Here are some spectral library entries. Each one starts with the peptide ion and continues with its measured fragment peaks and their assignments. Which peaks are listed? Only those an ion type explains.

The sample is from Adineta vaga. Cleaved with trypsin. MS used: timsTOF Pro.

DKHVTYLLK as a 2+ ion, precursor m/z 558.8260
> 244.129 6 [b2]
> 260.195 20 [y2]
> 363.180 12 [b3-H2O]
> 373.280 10 [y3]
> 381.189 9 [b3]
> 452.264 6 [a4]
> 480.257 8 [b4]
> 581.301 11 [b5]
> 637.394 53 [y5]
> 736.461 60 [y6]
> 744.367 27 [b6]
> 839.454 100 [b7-H2O]
> 857.450 26 [b7]
> 873.522 96 [y7]
> 952.514 7 [b8-H2O]
> 970.542 15 [b8]
> 1001.618 17 [y8]
Reliability: very high

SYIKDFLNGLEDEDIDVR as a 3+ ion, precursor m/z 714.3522
> 274.183 14 [y2]
> 364.189 8 [b3]
> 504.283 9 [internal-IKDF]
> 511.259 10 [b9-NH3 2+]
> 607.305 12 [b5]
> 617.326 65 [y5]
> 631.823 8 [b11-H2O 2+]
> 632.325 10 [b11-NH3 2+]
> 708.686 13 [prec-NH3 3+]
> 746.366 37 [y6]
> 754.377 33 [b6]
> 861.395 100 [y7]
> 867.466 20 [b7]
> 964.479 10 [b8-NH3]
> 972.422 21 [y8-H2O]
> 981.504 11 [b8]
> 990.438 90 [y8]
> 1021.506 15 [b9-NH3]
> 1038.528 22 [b9]
> 1039.527 28 [b9 13C]
> 1103.528 10 [y9]
> 1134.585 11 [b10-NH3]
> 1160.540 18 [y10]
> 1890.950 40 [y16]
Reliability: very high

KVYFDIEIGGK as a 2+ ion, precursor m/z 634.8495
> 261.156 7 [y3]
> 363.241 4 [a3]
> 374.240 18 [y4]
> 391.234 7 [b3]
> 503.284 6 [y5]
> 525.236 5 [internal-VYFD]
> 539.254 9 [internal-YFDI]
> 625.836 4 [prec-H2O 2+]
> 653.328 6 [b5]
> 731.394 22 [y7]
> 766.410 6 [b6]
> 878.460 22 [y8]
> 895.460 10 [b7]
> 1041.525 62 [y9]
> 1140.595 20 [y10]
> 1268.692 100 [prec]
Reliability: very high